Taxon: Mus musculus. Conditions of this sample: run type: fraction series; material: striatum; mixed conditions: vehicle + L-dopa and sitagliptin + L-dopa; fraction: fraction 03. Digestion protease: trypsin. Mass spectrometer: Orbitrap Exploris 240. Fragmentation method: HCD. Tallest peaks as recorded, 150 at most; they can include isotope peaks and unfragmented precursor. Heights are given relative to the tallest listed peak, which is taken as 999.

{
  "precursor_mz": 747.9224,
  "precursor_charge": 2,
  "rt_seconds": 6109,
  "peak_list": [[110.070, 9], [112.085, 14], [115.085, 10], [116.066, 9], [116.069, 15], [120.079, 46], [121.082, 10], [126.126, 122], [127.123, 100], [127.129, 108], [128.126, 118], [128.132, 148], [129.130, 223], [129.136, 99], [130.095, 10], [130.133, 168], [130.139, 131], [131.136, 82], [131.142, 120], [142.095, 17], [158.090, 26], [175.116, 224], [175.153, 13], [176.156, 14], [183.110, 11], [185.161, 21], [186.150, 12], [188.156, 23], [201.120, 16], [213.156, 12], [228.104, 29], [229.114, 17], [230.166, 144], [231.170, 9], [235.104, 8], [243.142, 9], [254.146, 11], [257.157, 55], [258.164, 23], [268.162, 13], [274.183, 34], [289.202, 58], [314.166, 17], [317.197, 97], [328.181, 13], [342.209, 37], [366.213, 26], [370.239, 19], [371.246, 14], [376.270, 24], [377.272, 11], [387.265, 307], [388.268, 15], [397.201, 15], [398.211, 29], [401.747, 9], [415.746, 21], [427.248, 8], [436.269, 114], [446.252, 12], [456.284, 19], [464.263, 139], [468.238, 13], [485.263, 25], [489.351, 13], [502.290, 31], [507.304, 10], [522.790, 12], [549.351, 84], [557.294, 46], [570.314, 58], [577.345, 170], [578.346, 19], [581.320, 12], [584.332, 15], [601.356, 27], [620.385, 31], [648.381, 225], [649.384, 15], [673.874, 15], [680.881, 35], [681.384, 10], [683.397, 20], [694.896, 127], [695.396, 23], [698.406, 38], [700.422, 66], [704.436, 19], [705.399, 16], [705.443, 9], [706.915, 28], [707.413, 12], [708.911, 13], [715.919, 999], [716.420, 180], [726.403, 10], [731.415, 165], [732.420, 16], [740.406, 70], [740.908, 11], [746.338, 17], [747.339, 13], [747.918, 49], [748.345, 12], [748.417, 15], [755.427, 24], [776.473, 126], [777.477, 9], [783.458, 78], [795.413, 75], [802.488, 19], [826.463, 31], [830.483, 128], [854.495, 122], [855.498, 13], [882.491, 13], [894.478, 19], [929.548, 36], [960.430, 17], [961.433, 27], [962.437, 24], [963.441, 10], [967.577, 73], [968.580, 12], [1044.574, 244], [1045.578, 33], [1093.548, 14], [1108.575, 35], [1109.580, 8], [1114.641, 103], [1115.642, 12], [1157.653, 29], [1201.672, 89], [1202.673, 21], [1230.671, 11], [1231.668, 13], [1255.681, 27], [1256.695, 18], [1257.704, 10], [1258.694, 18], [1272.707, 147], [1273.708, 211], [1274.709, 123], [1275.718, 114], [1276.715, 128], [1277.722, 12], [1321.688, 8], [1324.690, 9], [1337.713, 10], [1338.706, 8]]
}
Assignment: (+229.16)-SFLAM(+15.99)VVDIVR
Reliability: 99%
Other contenders: -
Molecular formula: C65[13C]4H116N15[15N]O18S
Theoretical neutral mass: 1493.8479 Da
Precursor error: -11.8 ppm
Intensity explained: 71%
Cleavages seen: 10 of 10
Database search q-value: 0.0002
Species: Mus musculus
Measured neutral mass: 1493.830 Da
Residues whose order the peaks leave open: none
Ions assigned:
Imm-R-NH3 112.085
Imm-F 120.079
Imm-F+i 121.082
tag reporter 126.126
tag reporter 127.123
tag reporter 127.129
tag reporter 128.126
tag reporter 128.132
tag reporter 129.130
tag reporter 129.136
tag reporter 130.133
tag reporter 130.139
tag reporter 131.136
tag reporter 131.142
y1-NH3 158.090
y1 175.116
cleaved tag 230.166
cleaved tag+i 231.170
y2-NH3 257.157
y2 274.183
a1 289.202
internal VVD 314.166
b1 317.197
internal VDI 328.181
y3-NH3 370.239
y3 387.265
y3+i 388.268
internal VVDI 427.248
a2 436.269
b2-H2O 446.252
b2 464.263
y4-NH3 485.263
y4 502.290
a3 549.351
b3 577.345
b3+i 578.346
y5-NH3 584.332
y5 601.356
a4 620.385
b4 648.381
b4+i 649.384
y6-NH3 683.397
y6 700.422
p-CH4SO(2+) 715.919
p-CH4SO(2+)+i 716.420
b5-CH4SO 731.415
b5-CH4SO+i 732.420
p(2+) 747.918
p(2+)+i 748.417
y7-CH4SO 783.458
b5 795.413
b6-CH4SO 830.483
y8-CH4SO 854.495
y8-CH4SO+i 855.498
b6 894.478
b7-CH4SO 929.548
y9-CH4SO 967.577
y9-CH4SO+i 968.580
b8-CH4SO 1044.574
b8-CH4SO+i 1045.578
b8 1108.575
b8+i 1109.580
y10-CH4SO 1114.641
y10-CH4SO+i 1115.642
b9-CH4SO 1157.653